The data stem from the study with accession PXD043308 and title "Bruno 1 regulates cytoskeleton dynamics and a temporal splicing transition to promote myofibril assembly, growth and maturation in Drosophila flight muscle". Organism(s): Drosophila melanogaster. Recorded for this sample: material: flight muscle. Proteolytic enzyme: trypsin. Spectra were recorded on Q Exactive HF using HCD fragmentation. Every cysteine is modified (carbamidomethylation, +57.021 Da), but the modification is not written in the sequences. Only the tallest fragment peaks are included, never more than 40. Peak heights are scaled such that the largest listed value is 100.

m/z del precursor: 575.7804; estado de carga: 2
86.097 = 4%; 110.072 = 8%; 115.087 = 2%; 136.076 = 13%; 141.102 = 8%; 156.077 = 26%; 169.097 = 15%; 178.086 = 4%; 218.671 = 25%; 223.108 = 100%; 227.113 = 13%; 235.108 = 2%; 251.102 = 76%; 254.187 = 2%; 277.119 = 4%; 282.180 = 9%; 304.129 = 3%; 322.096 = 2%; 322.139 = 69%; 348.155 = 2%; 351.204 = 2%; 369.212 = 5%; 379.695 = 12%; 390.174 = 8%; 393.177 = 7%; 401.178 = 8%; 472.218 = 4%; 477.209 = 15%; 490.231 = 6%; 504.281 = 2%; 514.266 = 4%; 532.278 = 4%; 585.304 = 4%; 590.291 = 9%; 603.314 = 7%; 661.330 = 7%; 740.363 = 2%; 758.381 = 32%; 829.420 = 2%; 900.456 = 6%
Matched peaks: y1 = 156.08; y2 = 227.11; y3 = 390.17; y4 = 477.21; y5 = 590.29; y6 = 661.33; y7 = 758.38; y7++ = 379.70; y8 = 829.42; y9 = 900.46; b2 = 251.10; b3 = 322.14; b4 = 393.18; b5 = 490.23; b3-H2O = 304.13; b5-H2O = 472.22; a2 = 223.11; internal AP-CO = 141.10; internal AP = 169.10; internal YA = 235.11; internal PAI = 282.18; internal PAIS = 369.21; internal PAISY = 532.28; internal PAISYA = 603.31; immonium L/I = 86.10; immonium H = 110.07; immonium Y = 136.08
ID: SYAAPAISYAH (0.99)
Modifications: none
Molecular formula: C53H75N13O16
Theoretical neutral mass: 1149.5455 Da
Error: +0.7 ppm
Bonds covered: 9 of 10
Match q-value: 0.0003
Neutral mass: 1149.546 Da